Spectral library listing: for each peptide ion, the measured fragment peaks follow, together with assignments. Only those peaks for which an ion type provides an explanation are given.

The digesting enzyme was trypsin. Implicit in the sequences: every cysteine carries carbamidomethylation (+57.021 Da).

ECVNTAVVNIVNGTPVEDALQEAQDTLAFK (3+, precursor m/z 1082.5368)
(1965.91, 32) [b19-NH3]
(1774.88, 81) [y16]
(1471.70, 67) [b14]
(1199.61, 15) [b11]
(1187.10, 17) [y22²⁺]
(1100.53, 10) [b10]
(1022.52, 20) [y9]
(987.45, 21) [b9]
(958.48, 12) [y18-NH3²⁺]
(893.47, 34) [y8]
(873.42, 37) [b8]
(822.44, 43) [y7]
(774.34, 100) [b7]
(757.31, 14) [b7-NH3]
(694.37, 43) [y6]
(675.27, 18) [b6]
(668.35, 12) [y12²⁺ iso1]
(667.85, 8) [y12²⁺]
(657.26, 17) [b6-H2O]
(632.34, 17) [y11²⁺]
(579.34, 18) [y5]
(575.79, 18) [y10²⁺]
(512.23, 24) [PVEDA internal]
(478.30, 14) [y4]
(371.14, 8) [b3-H2O]
(365.21, 49) [y3]
(300.15, 13) [DAL internal]
(294.17, 21) [y2]
Chance of being right: 0.98

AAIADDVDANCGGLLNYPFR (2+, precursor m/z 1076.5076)
(2152.01, 100) [prec]
(1825.82, 5) [y16]
(1196.60, 2) [y10]
(1036.56, 3) [y9]
(1005.47, 3) [y18²⁺]
(956.42, 1) [b10]
(842.39, 3) [b9]
(809.43, 13) [y6]
(771.35, 7) [b8]
(753.34, 2) [b8-H2O]
(696.34, 10) [y5]
(656.32, 8) [b7]
(582.29, 10) [y4]
(557.26, 3) [b6]
(442.22, 4) [b5]
(419.23, 29) [y3]
(401.16, 2) [ADDV internal]
Chance of being right: 0.99

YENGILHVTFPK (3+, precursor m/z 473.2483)
(1009.50, 12) [b9-H2O]
(841.49, 100) [y7]
(823.47, 26) [y7-H2O]
(810.38, 19) [b7-NH3]
(728.40, 98) [y6]
(618.84, 36) [y11-H2O²⁺]
(591.35, 43) [y5]
(563.32, 33) [y10²⁺]
(506.30, 29) [y9²⁺]
(492.28, 29) [y4]
(485.24, 32) [HVTF internal]
(464.17, 10) [b4]
(451.26, 50) [LHVT internal]
(391.23, 59) [y3]
(364.70, 38) [y6²⁺]
(293.11, 24) [b2]
(265.11, 45) [a2]
(244.16, 59) [y2]
Chance of being right: 0.99